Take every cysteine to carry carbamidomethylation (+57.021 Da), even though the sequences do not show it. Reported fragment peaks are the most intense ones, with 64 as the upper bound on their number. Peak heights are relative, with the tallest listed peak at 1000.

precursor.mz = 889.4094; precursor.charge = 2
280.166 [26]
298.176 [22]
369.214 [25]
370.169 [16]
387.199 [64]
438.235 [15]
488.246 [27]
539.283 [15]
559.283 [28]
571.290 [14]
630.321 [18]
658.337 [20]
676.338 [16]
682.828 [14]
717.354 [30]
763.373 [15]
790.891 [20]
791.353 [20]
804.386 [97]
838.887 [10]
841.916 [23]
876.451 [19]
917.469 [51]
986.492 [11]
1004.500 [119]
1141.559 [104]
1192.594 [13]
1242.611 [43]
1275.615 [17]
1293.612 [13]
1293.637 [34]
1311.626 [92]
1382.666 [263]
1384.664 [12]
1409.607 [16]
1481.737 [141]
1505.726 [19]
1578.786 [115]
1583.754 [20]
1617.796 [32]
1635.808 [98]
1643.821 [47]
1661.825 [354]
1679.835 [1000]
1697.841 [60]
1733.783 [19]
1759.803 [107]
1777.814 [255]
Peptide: TPVAS[Phospho]THSISSAATPDR (confidence 0.95)
PTMs: phosphorylation on S5
Elemental formula: C70H117N22O30P
Calculated monoisotopic mass: 1776.8044 Da
Precursor mass error: -0.1 ppm
Intensity explained: 48%
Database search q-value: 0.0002
Protein: MAP/microtubule affinity-regulating kinase 3 (MARK3, P27448)
Residues: 536-552
Protein's organism: Homo sapiens
Order not shown by the fragments: P2-V3, P15-R17
Matched peaks: 1382.666 -> y14-H3PO4; 1777.814 -> p; 1481.737 -> y15-H3PO4; 1004.500 -> y10; 1578.786 -> y16-H3PO4; 1141.559 -> y11; 804.386 -> y8; 1311.626 -> y13-H3PO4; 387.199 -> y3; 917.469 -> y9; 1242.611 -> y12; 1293.637 -> b14-H3PO4; 717.354 -> y7; 559.283 -> y5; 488.246 -> y4; 280.166 -> b3-H2O; 369.214 -> b4; 298.176 -> b3; 876.451 -> b9-H3PO4; 1505.726 -> b16-H3PO4; 630.321 -> y6; 1409.607 -> y13; 370.169 -> y3-NH3; 676.338 -> b7-H3PO4; 763.373 -> b8-H3PO4; 539.283 -> b6-H3PO4; 438.235 -> b5-H3PO4; 571.290 -> y11(2+); 1192.594 -> b13-H3PO4; 986.492 -> y10-H2O; 838.887 -> y16(2+)

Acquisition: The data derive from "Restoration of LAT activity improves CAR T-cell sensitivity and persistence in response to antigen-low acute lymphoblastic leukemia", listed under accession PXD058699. The analysed material came from Homo sapiens. Proteins were cut into peptides with trypsin. The experiment used Q Exactive HF-X as its mass spectrometer. Fragment m/z values are singly charged equivalents where a charge could be assigned, and as recorded otherwise.